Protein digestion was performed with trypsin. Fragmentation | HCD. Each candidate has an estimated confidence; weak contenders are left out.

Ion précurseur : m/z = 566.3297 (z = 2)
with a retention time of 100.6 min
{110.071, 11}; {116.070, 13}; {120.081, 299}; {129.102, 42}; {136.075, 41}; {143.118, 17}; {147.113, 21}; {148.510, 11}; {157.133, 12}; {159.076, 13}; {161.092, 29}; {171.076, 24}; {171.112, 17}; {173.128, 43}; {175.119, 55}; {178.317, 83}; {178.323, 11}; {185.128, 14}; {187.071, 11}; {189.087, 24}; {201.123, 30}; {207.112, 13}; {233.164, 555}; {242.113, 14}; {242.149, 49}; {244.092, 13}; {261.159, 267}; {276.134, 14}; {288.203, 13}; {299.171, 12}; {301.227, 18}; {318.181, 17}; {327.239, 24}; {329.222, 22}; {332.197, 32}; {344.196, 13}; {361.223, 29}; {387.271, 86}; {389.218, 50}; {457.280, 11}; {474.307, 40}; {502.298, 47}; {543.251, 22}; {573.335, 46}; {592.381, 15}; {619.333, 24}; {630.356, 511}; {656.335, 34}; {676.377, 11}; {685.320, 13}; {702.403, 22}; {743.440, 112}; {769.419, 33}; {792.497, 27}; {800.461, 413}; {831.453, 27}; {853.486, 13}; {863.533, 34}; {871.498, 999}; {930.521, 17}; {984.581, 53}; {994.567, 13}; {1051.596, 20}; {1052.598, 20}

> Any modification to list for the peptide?
No.

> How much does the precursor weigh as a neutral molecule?
Neutral mass: 1130.645 Da; formula: (m/z − 1.00728) × 2.

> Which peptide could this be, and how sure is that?
FLAGLGADVLR
Conf.: 0.99
Also possible: none

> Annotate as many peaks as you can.
120.08 is F immonium | 143.12 is int(GL-CO) | 157.13 is int(LA-CO) | 159.08 is int(AD-CO) | 171.11 is int(GL) | 175.12 is y1 | 185.13 is int(LA) | 187.07 is int(AD) | 233.16 is a2 | 242.15 is int(LAG) | 244.09 is int(GAD) | 261.16 is b2 | 288.20 is y2 | 299.17 is int(AGLG) | 332.20 is b3 | 361.22 is a4 | 387.27 is y3 | 389.22 is b4 | 474.31 is a5 | 502.30 is b5 | 573.34 is y5 | 630.36 is b7 | 743.44 is y7 | 800.46 is y8 | 853.49 is y9-H2O | 871.50 is y9 | 984.58 is y10

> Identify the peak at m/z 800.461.
The peak at m/z 800.461 is y8: the last 8 residues (GLGADVLR), charge 1+.

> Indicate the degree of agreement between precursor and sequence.
By calculation the m/z is 566.3297, which means an error of 0.0 ppm.

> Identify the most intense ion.
The ion y9 gives the peak at m/z 871.498; it corresponds to the last 9 residues (AGLGADVLR), charge 1+.

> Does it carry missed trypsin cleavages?
It has none.